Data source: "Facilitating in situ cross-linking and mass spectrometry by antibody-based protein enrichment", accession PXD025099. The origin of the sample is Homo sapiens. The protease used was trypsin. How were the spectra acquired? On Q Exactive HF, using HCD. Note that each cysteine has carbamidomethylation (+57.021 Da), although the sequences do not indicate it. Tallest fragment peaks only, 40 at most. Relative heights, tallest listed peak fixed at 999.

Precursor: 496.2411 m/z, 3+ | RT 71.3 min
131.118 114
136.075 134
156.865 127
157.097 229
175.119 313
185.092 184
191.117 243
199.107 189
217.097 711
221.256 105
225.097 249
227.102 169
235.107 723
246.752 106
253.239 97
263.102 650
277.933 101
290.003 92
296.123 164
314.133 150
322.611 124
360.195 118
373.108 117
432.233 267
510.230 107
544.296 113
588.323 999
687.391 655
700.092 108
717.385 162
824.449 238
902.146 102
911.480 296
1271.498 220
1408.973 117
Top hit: FDSPESHVGVAWR
Match confidence: 99%
Formula: C67H95N19O20 | Calculated monoisotopic mass: 1485.7001 Da | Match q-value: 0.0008 | Protein match: Cystathionine beta-synthase (CBS, P35520) | Species: Homo sapiens | Measured neutral mass: 1485.701 Da
Fragment matches: 157.10 = internal-VG, 175.12 = y1, 185.09 = internal-SP, 199.11 = internal-PE-CO, 225.10 = internal-SH, 227.10 = internal-PE, 235.11 = a2, 263.10 = b2, 296.12 = internal-SPE-H2O, 314.13 = internal-SPE, 432.23 = y3, 588.32 = y5, 687.39 = y6, 824.45 = y7, 911.48 = y8